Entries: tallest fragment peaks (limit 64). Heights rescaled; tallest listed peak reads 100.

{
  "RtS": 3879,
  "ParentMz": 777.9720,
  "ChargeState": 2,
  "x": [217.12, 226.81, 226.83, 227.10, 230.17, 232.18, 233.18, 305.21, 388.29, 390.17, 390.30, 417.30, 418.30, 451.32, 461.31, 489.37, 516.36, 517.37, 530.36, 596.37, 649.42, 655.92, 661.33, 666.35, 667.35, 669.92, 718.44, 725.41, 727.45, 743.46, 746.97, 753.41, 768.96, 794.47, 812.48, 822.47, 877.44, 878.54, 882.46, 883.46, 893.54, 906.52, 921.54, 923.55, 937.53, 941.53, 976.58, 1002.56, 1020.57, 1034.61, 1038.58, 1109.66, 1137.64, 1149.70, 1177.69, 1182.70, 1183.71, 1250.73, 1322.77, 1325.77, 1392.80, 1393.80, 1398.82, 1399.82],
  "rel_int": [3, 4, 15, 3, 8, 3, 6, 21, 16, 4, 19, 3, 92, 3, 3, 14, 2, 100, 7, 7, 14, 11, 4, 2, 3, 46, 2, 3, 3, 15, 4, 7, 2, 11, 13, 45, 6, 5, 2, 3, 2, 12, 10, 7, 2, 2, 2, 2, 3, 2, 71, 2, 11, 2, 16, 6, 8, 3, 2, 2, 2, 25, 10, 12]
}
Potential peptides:
#1 (+304.21)-LVPEYK(+304.21)PT	99%
PTMs: a TMTpro tag on the N-terminus and a TMTpro tag on K6 | Explained intensity: 69% | Backbone bonds with an ion: 7 of 7 | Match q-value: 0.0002 | Protein: Nucleotide sugar epimerase/dehydratase (wbpM, Q6MMD5) | Organism: Bdellovibrio bacteriovorus | Neutral mass: 1553.929 Da | Residues whose order the peaks leave open: none
Fragment ions: y2+ = 217.12, y3+ = 649.42, y4+ = 812.48, y5+ = 941.53, y6+ = 1038.58, y7+ = 1137.64, b1+ = 418.30, b2+ = 517.37, b4+ = 743.46, b5+ = 906.52, b6++ = 669.92, b7++ = 718.44, y4-H2O+ = 794.47, y6-H2O+ = 1020.57, a1+ = 390.30, a2+ = 489.37, precursor-H2O++ = 768.96, int(PE) = 227.10, int(PEY) = 390.17, int(K(+304.21)P) = 530.36, int(YK(+304.21)) = 596.37, int(EYK(+304.21)) = 725.41, int(PEYK(+304.21)) = 822.47, whole tag = 305.21

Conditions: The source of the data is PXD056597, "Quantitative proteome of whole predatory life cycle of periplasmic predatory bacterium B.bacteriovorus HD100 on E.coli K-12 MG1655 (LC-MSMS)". Source organism: Bdellovibrio bacteriovorus HD100. Conditions of this sample: strain: HD100 and K-12 MG1655; material: cell pellet; genotype: wild type; medium: Ca/HEPES buffer. The proteins underwent trypsin digestion. Instrument | Orbitrap Fusion Lumos.